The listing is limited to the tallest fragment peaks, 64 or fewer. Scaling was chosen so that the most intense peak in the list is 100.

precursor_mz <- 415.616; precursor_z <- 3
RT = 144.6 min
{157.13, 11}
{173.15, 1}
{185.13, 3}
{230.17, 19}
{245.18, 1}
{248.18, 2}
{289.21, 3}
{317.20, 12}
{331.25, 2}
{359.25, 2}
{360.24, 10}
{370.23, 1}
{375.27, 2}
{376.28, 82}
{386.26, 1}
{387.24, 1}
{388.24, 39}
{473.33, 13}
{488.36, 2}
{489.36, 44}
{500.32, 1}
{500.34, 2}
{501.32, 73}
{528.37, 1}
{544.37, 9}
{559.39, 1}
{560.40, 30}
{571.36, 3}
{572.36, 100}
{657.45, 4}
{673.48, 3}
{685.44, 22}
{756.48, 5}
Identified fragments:
| m/z | ion |
|---|---|
| 157.13 | int. AL-CO |
| 185.13 | int. AL |
| 230.17 | intact tag |
| 245.18 | y2^2 |
| 289.21 | a1 |
| 317.20 | b1 |
| 359.25 | y1-NH3 |
| 360.24 | a2 |
| 370.23 | b2-H2O |
| 376.28 | y1 |
| 388.24 | b2 |
| 473.33 | a3 |
| 489.36 | y2 |
| 501.32 | b3 |
| 544.37 | a4 |
| 560.40 | y3 |
| 572.36 | b4 |
| 657.45 | a5 |
| 673.48 | y4 |
| 685.44 | b5 |
| 756.48 | b6 |
Top hit: [TMT6plex]-SALALAIK[TMT6plex] [0.99]
Molecular formula: C52[13C]8H107N11[15N]2O14; Protein match: Proteasome subunit alpha type-4 (PSMA4, P25789); Protein positions: 188-195; Protein's organism: Homo sapiens; Observed mass: 1243.826 Da

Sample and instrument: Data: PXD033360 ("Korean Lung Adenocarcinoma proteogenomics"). The sample derives from Homo sapiens. Experimental condition: material: lung tissue; clinical group: never-smoker lung adenocarcinoma without EGFR or ALK alteration; extract: tryptic peptides, high-pH reversed-phase fraction, global proteome; fraction: 2. Digestion: trypsin. The mass spectrometer used was Q Exactive, with HCD as the fragmentation method.